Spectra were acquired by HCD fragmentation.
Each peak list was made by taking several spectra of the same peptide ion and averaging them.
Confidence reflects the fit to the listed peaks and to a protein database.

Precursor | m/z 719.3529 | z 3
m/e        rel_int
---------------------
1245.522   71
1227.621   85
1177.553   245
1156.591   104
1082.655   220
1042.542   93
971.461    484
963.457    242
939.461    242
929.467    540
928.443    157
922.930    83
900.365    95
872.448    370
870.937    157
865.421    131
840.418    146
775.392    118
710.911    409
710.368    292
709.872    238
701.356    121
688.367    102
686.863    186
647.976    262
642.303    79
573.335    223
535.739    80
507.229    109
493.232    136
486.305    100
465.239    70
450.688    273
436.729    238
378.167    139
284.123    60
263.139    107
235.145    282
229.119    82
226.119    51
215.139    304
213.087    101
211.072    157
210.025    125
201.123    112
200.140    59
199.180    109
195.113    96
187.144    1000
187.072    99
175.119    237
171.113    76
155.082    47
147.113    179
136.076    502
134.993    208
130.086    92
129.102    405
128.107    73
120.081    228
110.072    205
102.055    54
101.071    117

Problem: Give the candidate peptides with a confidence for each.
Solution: {"TLPDAFM[+15.9949]HANIGPSDSPITR": 0.99}

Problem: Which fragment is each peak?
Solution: 187.144 (a2) | 929.467 (y9) | 971.461 (y18^2) | 872.448 (y8) | 215.139 (b2) | 235.145 (y4-NH3^2) | 647.976 (y18^3) | 939.461 (y18-CH4SO^2) | 436.729 (y8^2) | 175.119 (y1) | 120.081 (immonium F) | 573.335 (y5) | 110.072 (immonium H) | 865.421 (y16^2) | 775.392 (y7) | 1156.591 (y11) | 688.367 (y6) | 213.087 (int. PD) | 486.305 (y4) | 187.072 (int. DA) | 1042.542 (y10) | 922.930 (y17^2) | 171.113 (int. IG) | 465.239 (y9^2) | 284.123 (int. PDA) | 155.082 (int. GP)